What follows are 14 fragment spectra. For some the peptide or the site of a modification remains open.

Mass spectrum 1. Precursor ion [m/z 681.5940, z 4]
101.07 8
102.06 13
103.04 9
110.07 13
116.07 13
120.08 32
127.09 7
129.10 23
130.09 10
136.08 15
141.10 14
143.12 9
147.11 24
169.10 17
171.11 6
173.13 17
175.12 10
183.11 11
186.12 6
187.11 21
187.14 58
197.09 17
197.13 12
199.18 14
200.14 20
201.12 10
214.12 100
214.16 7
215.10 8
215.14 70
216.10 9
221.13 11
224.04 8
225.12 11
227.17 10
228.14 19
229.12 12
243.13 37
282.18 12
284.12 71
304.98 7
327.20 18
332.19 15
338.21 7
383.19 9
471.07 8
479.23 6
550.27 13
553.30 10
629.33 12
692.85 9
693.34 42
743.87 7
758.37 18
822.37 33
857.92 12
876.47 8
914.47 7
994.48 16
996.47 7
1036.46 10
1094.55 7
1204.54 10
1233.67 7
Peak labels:
| m/z | ion |
|---|---|
| 101.07 | Imm-Q |
| 102.06 | a1 |
| 110.07 | Imm-H |
| 129.10 | y1-H2O |
| 130.09 | y1-NH3 |
| 147.11 | y1 |
| 215.14 | a2 |
| 225.12 | b2-H2O |
| 243.13 | b2 |
| 284.12 | PAD internal |
| 332.19 | y3 |
| 338.21 | b3-H2O |
| 383.19 | PADV internal |
| 479.23 | y4 |
| 550.27 | y5 |
| 553.30 | b5-H2O |
| 758.37 | y7-CH4SO |
| 822.37 | y7 |
| 1036.46 | y9 |
| 1204.54 | y11 |
| 1233.67 | b11 |
Top hit: ELLNTLADHLLANTPADVE(me)EAM(ox)GQK
Match confidence: 20%
Runners-up: ELLNTLADHLLANTPADVEE(me)AM(ox)GQK [20%]
Same sequence; the site is what is uncertain.

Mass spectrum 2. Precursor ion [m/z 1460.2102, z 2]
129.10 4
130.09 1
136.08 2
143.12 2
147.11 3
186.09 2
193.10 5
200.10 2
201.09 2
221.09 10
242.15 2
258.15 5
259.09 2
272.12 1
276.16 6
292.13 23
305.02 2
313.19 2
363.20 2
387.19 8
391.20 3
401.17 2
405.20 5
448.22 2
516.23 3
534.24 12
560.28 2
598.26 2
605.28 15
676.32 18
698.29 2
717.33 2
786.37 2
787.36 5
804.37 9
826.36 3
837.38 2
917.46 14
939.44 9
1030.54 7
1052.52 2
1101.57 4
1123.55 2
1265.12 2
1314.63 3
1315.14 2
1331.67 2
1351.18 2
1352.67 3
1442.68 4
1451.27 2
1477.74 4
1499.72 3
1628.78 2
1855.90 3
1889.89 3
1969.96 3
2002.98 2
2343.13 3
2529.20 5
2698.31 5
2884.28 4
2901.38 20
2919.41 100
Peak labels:
| m/z | ion |
|---|---|
| 129.10 | y1-H2O |
| 130.09 | y1-NH3 |
| 136.08 | Imm-Y |
| 147.11 | y1 |
| 186.09 | GQ internal |
| 193.10 | a2 |
| 200.10 | QA internal |
| 201.09 | AE internal |
| 221.09 | b2 |
| 242.15 | LQ internal |
| 258.15 | y2-H2O |
| 259.09 | EE internal |
| 272.12 | AAE internal |
| 276.16 | y2 |
| 292.13 | b3 |
| 313.19 | QAI internal |
| 363.20 | a4 |
| 387.19 | y3-H2O |
| 391.20 | b4 |
| 401.17 | AAEE internal |
| 405.20 | y3 |
| 448.22 | b5 |
| 516.23 | y4-H2O |
| 534.24 | y4 |
| 605.28 | y5 |
| 676.32 | y6 |
| 786.37 | y7-H2O |
| 787.36 | y7-NH3 |
| 804.37 | y7 |
| 837.38 | b8 |
| 917.46 | y8 |
| 1030.54 | y9 |
| 1101.57 | y10 |
| 1265.12 | y22 2+ |
| 1314.63 | y23 2+ |
| 1442.68 | b13 |
| 1477.74 | y13 |
| 1628.78 | y14 |
| 1855.90 | y16 |
| 1889.89 | b17 |
| 1969.96 | y17 |
| 2002.98 | b18 |
| 2529.20 | y22 |
| 2919.41 | p |
Top hit: GYAVGQFNLNNLEFTQAILQAAEEEK + a sodium ion in place of a proton (+21.982 Da) (site open)
Match confidence: 90%
Runners-up: none

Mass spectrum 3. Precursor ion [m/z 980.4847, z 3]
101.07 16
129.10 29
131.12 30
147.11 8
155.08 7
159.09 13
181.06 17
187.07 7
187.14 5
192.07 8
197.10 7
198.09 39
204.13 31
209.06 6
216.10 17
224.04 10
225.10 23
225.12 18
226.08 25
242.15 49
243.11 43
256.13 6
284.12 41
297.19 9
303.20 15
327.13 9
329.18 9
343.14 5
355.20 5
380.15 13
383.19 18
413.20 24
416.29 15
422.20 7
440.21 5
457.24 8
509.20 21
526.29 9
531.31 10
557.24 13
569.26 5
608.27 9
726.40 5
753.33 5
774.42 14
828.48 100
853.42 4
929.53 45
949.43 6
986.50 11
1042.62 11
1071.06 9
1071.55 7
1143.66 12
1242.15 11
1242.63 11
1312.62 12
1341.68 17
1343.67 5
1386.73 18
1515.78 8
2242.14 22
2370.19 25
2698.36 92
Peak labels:
| m/z | ion |
|---|---|
| 101.07 | a1 |
| 129.10 | y1-H2O |
| 147.11 | y1 |
| 155.08 | PG internal |
| 159.09 | Imm-W |
| 187.07 | GE internal |
| 204.13 | y2 |
| 225.10 | b2-H2O |
| 226.08 | b2-NH3 |
| 243.11 | b2 |
| 284.12 | PGE internal |
| 297.19 | PAK internal |
| 303.20 | y3 |
| 343.14 | C[+71.0371]PA internal |
| 380.15 | b4-NH3 |
| 383.19 | PGEV internal |
| 413.20 | PSLD internal |
| 416.29 | y4 |
| 509.20 | b5-NH3 |
| 526.29 | PSLDL internal |
| 531.31 | y5 |
| 557.24 | PGEVC[+71.0371] internal |
| 608.27 | b6-NH3 |
| 828.48 | y8 |
| 929.53 | y9 |
| 949.43 | b17 2+ |
| 1042.62 | y10 |
| 1071.06 | y20 2+ |
| 1143.66 | y11 |
| 1386.73 | y14 |
| 1515.78 | y15 |
Top hit: QNPGEVC[+71.0371]PAKWE[+14.0157]EGGETLTPSLDLVGK
Match confidence: 30%
Runners-up: QNPGEVC[+71.0371]PAKWEE[+14.0157]GGETLTPSLDLVGK [5%]
Same sequence; the site is what is uncertain.

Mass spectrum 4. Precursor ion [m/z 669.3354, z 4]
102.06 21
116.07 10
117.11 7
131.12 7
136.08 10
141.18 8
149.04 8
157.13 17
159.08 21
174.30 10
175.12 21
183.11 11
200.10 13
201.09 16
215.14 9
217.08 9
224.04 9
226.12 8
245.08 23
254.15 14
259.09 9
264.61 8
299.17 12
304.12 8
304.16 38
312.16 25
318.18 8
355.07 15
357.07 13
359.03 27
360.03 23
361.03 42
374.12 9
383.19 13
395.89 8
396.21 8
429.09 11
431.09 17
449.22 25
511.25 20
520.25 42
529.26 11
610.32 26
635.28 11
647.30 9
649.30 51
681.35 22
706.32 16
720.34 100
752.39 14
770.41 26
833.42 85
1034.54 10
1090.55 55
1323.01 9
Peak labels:
| m/z | ion |
|---|---|
| 102.06 | a1 |
| 159.08 | SA internal |
| 175.12 | y1 |
| 200.10 | AQ internal |
| 201.09 | AE internal |
| 217.08 | b2 |
| 245.08 | DE internal |
| 259.09 | EE internal |
| 299.17 | AQV internal |
| 312.16 | b3-H2O |
| 318.18 | y2 |
| 374.12 | DEE internal |
| 383.19 | b4-H2O |
| 449.22 | y3 |
| 511.25 | b5-H2O |
| 520.25 | y4 |
| 529.26 | b5 |
| 610.32 | b6-H2O |
| 649.30 | y5 |
| 681.35 | b7-H2O |
| 720.34 | y6 |
| 752.39 | b8-H2O |
| 770.41 | b8 |
| 833.42 | y7 |
| 1090.55 | y10 |
Top hit: ESIAQVAAISAADEEVGSLIAEAME(me)R
Match confidence: 40%
Runners-up: none

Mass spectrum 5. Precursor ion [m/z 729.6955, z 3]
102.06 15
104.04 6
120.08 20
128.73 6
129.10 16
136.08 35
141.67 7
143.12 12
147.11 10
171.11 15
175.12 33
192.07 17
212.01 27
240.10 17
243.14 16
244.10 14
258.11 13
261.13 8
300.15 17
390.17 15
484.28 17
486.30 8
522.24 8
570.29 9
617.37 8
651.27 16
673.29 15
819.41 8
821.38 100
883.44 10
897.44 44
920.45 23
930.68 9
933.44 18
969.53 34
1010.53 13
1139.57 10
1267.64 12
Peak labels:
| m/z | ion |
|---|---|
| 102.06 | Imm-E |
| 175.12 | y1 |
| 300.15 | GLE internal |
| 522.24 | y4 |
| 570.29 | b10 2+ |
| 651.27 | y5 |
| 821.38 | y7 |
| 897.44 | b8 |
| 920.45 | y8 |
| 1010.53 | b9 |
| 1139.57 | b10 |
| 1267.64 | b11 |
Top hit: RPNTDE(me)LGLEQVGIEMTDR
Match confidence: 15%
Runners-up: R(me)PNTDELGLEQVGIEMTDR [10%]; RPNTD(me)ELGLEQVGIEMTDR [10%]
Same sequence; the site is what is uncertain.

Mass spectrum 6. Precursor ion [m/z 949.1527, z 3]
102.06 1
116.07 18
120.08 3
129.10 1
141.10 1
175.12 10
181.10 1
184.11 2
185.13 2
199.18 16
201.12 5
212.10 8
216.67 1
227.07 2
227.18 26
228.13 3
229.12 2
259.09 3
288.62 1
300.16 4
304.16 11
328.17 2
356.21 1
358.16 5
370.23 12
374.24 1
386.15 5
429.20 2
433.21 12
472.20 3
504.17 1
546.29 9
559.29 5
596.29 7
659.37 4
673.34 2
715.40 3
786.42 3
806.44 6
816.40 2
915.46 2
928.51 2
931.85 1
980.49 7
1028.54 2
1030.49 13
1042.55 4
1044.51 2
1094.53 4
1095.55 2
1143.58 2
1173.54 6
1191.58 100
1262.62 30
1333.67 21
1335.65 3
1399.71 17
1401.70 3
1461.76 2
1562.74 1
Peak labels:
| m/z | ion |
|---|---|
| 102.06 | Imm-E |
| 120.08 | Imm-F |
| 175.12 | y1 |
| 184.11 | PN-CO internal |
| 185.13 | IA internal |
| 199.18 | a2 |
| 201.12 | DI-CO internal |
| 212.10 | PN internal |
| 227.18 | b2 |
| 228.13 | NL internal |
| 229.12 | DI internal |
| 259.09 | EE internal |
| 300.16 | DIA internal |
| 304.16 | y2 |
| 370.23 | b3 |
| 374.24 | FII internal |
| 386.15 | PNC[+71.0371] internal |
| 429.20 | EDIA internal |
| 433.21 | y3 |
| 472.20 | NLED internal |
| 546.29 | y4 |
| 559.29 | PTFGGV internal |
| 596.29 | y9 2+ |
| 659.37 | y5 |
| 715.40 | b6 |
| 806.44 | y6 |
| 928.51 | b9 |
| 980.49 | y7 |
| 1042.55 | b10 |
| 1094.53 | y8 |
| 1191.58 | y9 |
| 1262.62 | y10 |
| 1333.67 | y11 |
| 1399.71 | b13 |
Top hit: LLE[+14.0157]PTFGGVNLEDIAAPNC[+71.0371]FIIEER
Match confidence: 40%
Runners-up: none

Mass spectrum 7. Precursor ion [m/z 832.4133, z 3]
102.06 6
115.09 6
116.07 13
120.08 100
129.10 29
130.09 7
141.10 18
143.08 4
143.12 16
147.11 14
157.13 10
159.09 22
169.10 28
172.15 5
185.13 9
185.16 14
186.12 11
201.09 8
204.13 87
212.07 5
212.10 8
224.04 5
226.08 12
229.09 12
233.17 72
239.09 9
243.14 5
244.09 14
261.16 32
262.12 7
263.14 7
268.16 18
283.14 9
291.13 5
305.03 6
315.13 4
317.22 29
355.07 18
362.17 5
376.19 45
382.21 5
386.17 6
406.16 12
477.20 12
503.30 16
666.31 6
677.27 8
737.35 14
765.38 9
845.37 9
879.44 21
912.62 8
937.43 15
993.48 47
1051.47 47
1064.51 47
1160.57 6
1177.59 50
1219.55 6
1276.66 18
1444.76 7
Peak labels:
| m/z | ion |
|---|---|
| 102.06 | Imm-E |
| 115.09 | AA-CO internal |
| 120.08 | Imm-F |
| 129.10 | y1-H2O |
| 130.09 | y1-NH3 |
| 141.10 | PA-CO internal |
| 143.08 | AA internal |
| 147.11 | y1 |
| 157.13 | IA-CO internal |
| 159.09 | Imm-W |
| 169.10 | PA internal |
| 185.13 | IA internal |
| 186.12 | y2-H2O |
| 201.09 | AE internal |
| 204.13 | y2 |
| 212.10 | NP internal |
| 226.08 | EN-H2O internal |
| 229.09 | NN internal |
| 233.17 | a2 |
| 244.09 | EN internal |
| 261.16 | b2 |
| 262.12 | NF internal |
| 268.16 | PAV internal |
| 283.14 | NPA internal |
| 315.13 | AEN internal |
| 317.22 | y3 |
| 362.17 | FE(me)A internal |
| 376.19 | b3 |
| 382.21 | NPAV internal |
| 386.17 | AAEN internal |
| 406.16 | DFE(me) internal |
| 503.30 | y4 |
| 666.31 | b5 |
| 737.35 | b6 |
| 765.38 | y6 |
| 879.44 | y7 |
| 937.43 | b8 |
| 993.48 | y8 |
| 1051.47 | b9 |
| 1064.51 | y9 |
| 1160.57 | y10-NH3 |
| 1177.59 | y10 |
| 1219.55 | b11 |
| 1276.66 | y11 |
| 1444.76 | y13 |
Top hit: FLDFE(me)AAENPAVIANNFDWIGK
Match confidence: 85%
Runners-up: none
Modified residues: methylation on E5

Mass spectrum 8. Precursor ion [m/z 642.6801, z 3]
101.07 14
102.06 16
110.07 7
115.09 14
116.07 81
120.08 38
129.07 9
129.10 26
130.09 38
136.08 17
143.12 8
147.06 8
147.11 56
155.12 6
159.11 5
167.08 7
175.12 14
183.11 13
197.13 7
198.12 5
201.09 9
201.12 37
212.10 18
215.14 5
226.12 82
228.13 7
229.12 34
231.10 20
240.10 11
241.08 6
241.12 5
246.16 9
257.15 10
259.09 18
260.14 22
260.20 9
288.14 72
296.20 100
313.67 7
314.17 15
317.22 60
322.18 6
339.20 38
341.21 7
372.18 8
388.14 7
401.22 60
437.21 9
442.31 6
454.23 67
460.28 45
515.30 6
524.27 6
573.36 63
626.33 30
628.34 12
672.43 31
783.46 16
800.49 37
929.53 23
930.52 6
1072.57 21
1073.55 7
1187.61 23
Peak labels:
| m/z | ion |
|---|---|
| 101.07 | Imm-Q |
| 102.06 | Imm-E |
| 129.10 | y1-H2O |
| 130.09 | y1-NH3 |
| 147.11 | y1 |
| 159.11 | y3 2+ |
| 198.12 | PQ-CO internal |
| 201.09 | E[+14.0157]G internal |
| 201.12 | ID-CO internal |
| 226.12 | PQ internal |
| 228.13 | QV internal |
| 229.12 | ID internal |
| 231.10 | DE[+14.0157]-CO internal |
| 241.08 | DE[+14.0157]-H2O internal |
| 257.15 | LE[+14.0157] internal |
| 259.09 | DE[+14.0157] internal |
| 260.14 | a2 |
| 260.20 | y2 |
| 288.14 | b2 |
| 314.17 | LE[+14.0157]G internal |
| 317.22 | y3 |
| 339.20 | IPQ internal |
| 372.18 | IDE[+14.0157] internal |
| 388.14 | DE[+14.0157]E internal |
| 401.22 | b3 |
| 454.23 | PQID internal |
| 460.28 | y4 |
| 573.36 | y5 |
| 626.33 | b5 |
| 672.43 | y6 |
| 783.46 | y7-NH3 |
| 800.49 | y7 |
| 929.53 | y8 |
| 1187.61 | y10 |
Top hit: LC[+71.0371]IPQIDE[+14.0157]EQVLE[+14.0157]GLK
Match confidence: 25%
Runners-up: LC[+71.0371]IPQID[+14.0157]EEQVLE[+14.0157]GLK [10%]
Same sequence; the site is what is uncertain.

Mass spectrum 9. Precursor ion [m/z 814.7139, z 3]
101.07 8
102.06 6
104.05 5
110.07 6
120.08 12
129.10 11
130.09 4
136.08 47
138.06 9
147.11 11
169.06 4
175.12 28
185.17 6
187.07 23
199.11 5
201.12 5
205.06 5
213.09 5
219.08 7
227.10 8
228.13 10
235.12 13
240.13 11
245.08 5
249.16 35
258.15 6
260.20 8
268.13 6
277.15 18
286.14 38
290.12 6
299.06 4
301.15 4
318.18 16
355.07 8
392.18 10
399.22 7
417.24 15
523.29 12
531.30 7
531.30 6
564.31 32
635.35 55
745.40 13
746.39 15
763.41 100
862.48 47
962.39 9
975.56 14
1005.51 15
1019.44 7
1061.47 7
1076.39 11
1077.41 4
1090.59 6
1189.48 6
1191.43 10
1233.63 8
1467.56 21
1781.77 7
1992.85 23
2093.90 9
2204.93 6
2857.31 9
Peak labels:
| m/z | ion |
|---|---|
| 101.07 | Imm-Q |
| 102.06 | Imm-E |
| 104.05 | Imm-M |
| 110.07 | Imm-H |
| 120.08 | Imm-F |
| 136.08 | Imm-Y |
| 169.06 | EG-H2O internal |
| 175.12 | y1 |
| 187.07 | EG internal |
| 205.06 | GM(ox) internal |
| 213.09 | DP internal |
| 228.13 | VQ internal |
| 235.12 | PH internal |
| 245.08 | ED internal |
| 249.16 | a2 |
| 277.15 | b2 |
| 301.15 | y2-NH3 |
| 318.18 | y2 |
| 392.18 | b3 |
| 417.24 | y3 |
| 564.31 | y4 |
| 635.35 | y5 |
| 745.40 | y6-H2O |
| 746.39 | y6-NH3 |
| 763.41 | y6 |
| 862.48 | y7 |
| 975.56 | y8 |
| 1019.44 | b8 |
| 1090.59 | y9 |
| 1467.56 | b12 |
Top hit: IYDPHTYEGM(ox)EDLVQAFVE(me)R
Match confidence: 90%
Runners-up: none
Modified residues: oxidation on M10 and methylation on E19

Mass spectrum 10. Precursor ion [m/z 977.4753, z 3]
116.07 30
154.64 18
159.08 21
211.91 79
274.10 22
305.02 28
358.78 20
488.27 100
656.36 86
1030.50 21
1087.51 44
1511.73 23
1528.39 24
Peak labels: no assignments
Top hit: unknown

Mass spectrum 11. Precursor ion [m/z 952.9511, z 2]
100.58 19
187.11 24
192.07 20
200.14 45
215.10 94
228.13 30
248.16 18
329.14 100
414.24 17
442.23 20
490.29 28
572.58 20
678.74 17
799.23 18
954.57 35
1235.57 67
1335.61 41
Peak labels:
| m/z | ion |
|---|---|
| 187.11 | a2 |
| 200.14 | NL-CO internal |
| 215.10 | b2 |
| 228.13 | NL internal |
| 248.16 | y2 |
| 329.14 | b3 |
| 442.23 | b4 |
| 490.29 | y4 |
| 1235.57 | y11 |
Top hit: AE(me)NLEVSDEEVDAELTK
Match confidence: 40%
Runners-up: none

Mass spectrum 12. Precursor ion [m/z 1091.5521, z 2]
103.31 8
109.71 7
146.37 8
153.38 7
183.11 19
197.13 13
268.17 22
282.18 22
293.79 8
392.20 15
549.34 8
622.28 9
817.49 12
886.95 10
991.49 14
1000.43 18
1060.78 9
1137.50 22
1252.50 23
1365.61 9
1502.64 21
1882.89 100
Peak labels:
| m/z | ion |
|---|---|
| 183.11 | b2-H2O |
| 197.13 | VP internal |
| 268.17 | PVA internal |
| 282.18 | b3-H2O |
| 392.20 | y3 |
| 549.34 | b6-H2O |
| 622.28 | y5 |
| 817.49 | b8 |
| 886.95 | b17-H2O 2+ |
| 991.49 | y18 2+ |
| 1000.43 | y9 |
| 1137.50 | y10 |
| 1252.50 | y11 |
| 1365.61 | y12 |
| 1502.64 | y13 |
| 1882.89 | y17 |
Top hit: VTVPVAIHLDHGSSFE[+14.0157]SC[+71.0371]AK
Match confidence: 40%
Runners-up: none

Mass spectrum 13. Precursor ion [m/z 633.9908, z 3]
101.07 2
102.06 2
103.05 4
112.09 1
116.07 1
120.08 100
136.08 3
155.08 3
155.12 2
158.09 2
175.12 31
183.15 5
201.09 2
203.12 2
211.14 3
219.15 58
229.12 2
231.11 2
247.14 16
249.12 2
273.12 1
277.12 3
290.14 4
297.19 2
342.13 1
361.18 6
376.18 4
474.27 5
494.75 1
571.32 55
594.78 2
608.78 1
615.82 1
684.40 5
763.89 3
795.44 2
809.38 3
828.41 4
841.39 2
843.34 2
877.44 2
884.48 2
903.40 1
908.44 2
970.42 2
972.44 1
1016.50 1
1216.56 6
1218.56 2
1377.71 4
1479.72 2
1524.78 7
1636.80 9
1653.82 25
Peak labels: no assignments
Top hit: not identified

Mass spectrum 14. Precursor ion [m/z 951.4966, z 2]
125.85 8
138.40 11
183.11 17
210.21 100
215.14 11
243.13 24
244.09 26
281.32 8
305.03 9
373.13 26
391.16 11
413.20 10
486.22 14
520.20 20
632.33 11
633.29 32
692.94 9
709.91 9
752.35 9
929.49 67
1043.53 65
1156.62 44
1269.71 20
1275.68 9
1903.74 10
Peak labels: no assignments
Top hit: not identified

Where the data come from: Origin (species): Bacillus subtilis subsp. subtilis str. 168. The digest was prepared with trypsin. Mass spectrometer used: Q Exactive.